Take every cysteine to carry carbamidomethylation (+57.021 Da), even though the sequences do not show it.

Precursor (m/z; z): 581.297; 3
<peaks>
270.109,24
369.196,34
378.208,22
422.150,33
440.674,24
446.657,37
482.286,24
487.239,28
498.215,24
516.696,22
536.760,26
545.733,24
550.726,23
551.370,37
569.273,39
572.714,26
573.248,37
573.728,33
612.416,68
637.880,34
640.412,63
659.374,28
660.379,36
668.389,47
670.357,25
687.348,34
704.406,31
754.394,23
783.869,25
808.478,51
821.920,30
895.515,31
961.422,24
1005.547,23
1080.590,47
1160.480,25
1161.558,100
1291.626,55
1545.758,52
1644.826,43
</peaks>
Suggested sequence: VTAMQMGQSNLVLGHR - 99%
Chemical formula: C72H124N24O22S2 | Monoisotopic mass: 1740.8763 Da | Protein: Nuclear pore membrane glycoprotein 210 (Nup210, Q9QY81) | Residues: 310-325 | Neutral mass: 1740.869 Da | Residues whose order the peaks leave open: T2-M4, Q5-M6, G7-Q8, N10-L11, G14-R16
Fragment annotation: 369.20 (y3), 482.29 (y4), 670.36 (y12²⁺), 808.48 (y7), 821.92 (y15²⁺), 895.52 (y8), 1005.55 (y9-H2O), 1080.59 (y10), 1161.56 (b11)

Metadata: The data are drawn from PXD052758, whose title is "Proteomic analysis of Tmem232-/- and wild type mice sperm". The specimen is from Mus musculus. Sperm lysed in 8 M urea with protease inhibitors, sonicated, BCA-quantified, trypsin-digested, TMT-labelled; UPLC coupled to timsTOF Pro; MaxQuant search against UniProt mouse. Recorded for this sample: material: sperm from caudal epididymis; time: 8 weeks old; multiplexed genotypes: Tmem232 knockout and wild type. Proteins were subjected to digestion with trypsin. Data acquired on timsTOF Pro. These are deconvoluted peaks, so an ion of higher charge, the precursor included, can appear at its 1+ m/z.